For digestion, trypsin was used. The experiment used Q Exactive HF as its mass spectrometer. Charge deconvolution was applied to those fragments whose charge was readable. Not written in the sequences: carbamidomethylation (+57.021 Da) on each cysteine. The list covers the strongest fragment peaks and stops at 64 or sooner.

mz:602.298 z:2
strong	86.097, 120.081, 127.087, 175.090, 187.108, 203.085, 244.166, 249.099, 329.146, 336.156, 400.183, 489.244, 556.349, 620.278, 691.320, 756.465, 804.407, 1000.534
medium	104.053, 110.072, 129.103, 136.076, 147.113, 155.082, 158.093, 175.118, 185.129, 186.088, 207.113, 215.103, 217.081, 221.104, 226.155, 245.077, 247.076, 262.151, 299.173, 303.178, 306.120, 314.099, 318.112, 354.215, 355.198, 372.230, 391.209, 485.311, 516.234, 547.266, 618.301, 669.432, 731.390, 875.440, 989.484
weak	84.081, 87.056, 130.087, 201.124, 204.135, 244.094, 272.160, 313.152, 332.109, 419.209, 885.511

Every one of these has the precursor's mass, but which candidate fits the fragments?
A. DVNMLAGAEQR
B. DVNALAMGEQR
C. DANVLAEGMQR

The answer is DVNALAMGEQR, option B.

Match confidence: 99%
Peak identities:
m/z 86.097: immonium L/I
m/z 87.056: immonium N
m/z 104.053: immonium M
m/z 158.093: y1-NH3
m/z 175.118: y1
m/z 187.108: a2
m/z 215.103: b2
m/z 299.173: internal NAL
m/z 303.178: y2
m/z 318.112: internal MGE
m/z 329.146: b3
m/z 400.183: b4
m/z 489.244: y4
m/z 620.278: y5
m/z 691.320: y6
m/z 804.407: y7
m/z 875.440: y8
m/z 989.484: y9